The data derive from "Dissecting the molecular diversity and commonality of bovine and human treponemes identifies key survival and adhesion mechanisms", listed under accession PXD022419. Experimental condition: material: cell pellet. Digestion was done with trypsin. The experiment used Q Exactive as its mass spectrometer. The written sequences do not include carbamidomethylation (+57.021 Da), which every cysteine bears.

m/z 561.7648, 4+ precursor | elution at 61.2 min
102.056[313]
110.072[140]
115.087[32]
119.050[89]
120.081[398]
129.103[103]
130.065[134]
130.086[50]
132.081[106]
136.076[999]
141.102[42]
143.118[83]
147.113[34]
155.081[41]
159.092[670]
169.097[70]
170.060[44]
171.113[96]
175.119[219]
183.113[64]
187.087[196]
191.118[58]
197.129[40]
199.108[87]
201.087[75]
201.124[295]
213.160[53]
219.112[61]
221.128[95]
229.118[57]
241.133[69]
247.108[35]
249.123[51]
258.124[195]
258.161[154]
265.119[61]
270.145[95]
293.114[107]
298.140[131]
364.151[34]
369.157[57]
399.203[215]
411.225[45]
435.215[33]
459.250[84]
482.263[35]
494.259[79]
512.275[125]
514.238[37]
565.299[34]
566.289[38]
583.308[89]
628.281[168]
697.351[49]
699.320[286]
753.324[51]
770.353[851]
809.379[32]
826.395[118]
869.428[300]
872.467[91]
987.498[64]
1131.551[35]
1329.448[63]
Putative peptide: TPAELANEYEAWVAANDSHR [99%]
Matched intensity: 65%; Source protein: Multiple sugar transport system substrate-binding protein (HMPREF9195_01391, A0AA87NRL8); Protein positions: 415-434; Neutral mass: 2243.030 Da; Order not shown by the fragments: T1-P2, E4-L5, Y9-W12, D17-H19
Explained peaks:
102.056[313] "Imm-E"
110.072[140] "Imm-H"
115.087[32] "n/a"
119.050[89] "n/a"
120.081[398] "n/a"
129.103[103] "n/a"
130.065[134] "n/a"
130.086[50] "n/a"
132.081[106] "n/a"
136.076[999] "Imm-Y"
141.102[42] "internal PA-28"
143.118[83] "n/a"
147.113[34] "n/a"
155.081[41] "n/a"
159.092[670] "Imm-W"
169.097[70] "internal PA"
170.060[44] "n/a"
171.113[96] "a2"
175.119[219] "y1"
183.113[64] "n/a"
187.087[196] "n/a"
191.118[58] "n/a"
197.129[40] "n/a"
199.108[87] "b2"
201.087[75] "internal AE"
201.124[295] "n/a"
213.160[53] "n/a"
219.112[61] "n/a"
221.128[95] "n/a"
229.118[57] "n/a"
241.133[69] "n/a"
247.108[35] "n/a"
249.123[51] "n/a"
258.124[195] "internal AW"
258.161[154] "n/a"
265.119[61] "internal EY-28"
270.145[95] "b3"
293.114[107] "internal EY"
298.140[131] "internal PAE"
364.151[34] "internal YEA"
369.157[57] "n/a"
399.203[215] "n/a"
411.225[45] "internal PAEL"
435.215[33] "y8^2"
459.250[84] "n/a"
482.263[35] "internal PAELA"
494.259[79] "b5-18"
512.275[125] "b5"
514.238[37] "y4"
565.299[34] "b6-18"
566.289[38] "n/a"
583.308[89] "b6"
628.281[168] "y5"
697.351[49] "b7"
699.320[286] "y6"
753.324[51] "y7-17"
770.353[851] "y7"
809.379[32] "b8-17"
826.395[118] "b8"
869.428[300] "y8"
872.467[91] "n/a"
987.498[64] "n/a"
1131.551[35] "n/a"
1329.448[63] "n/a"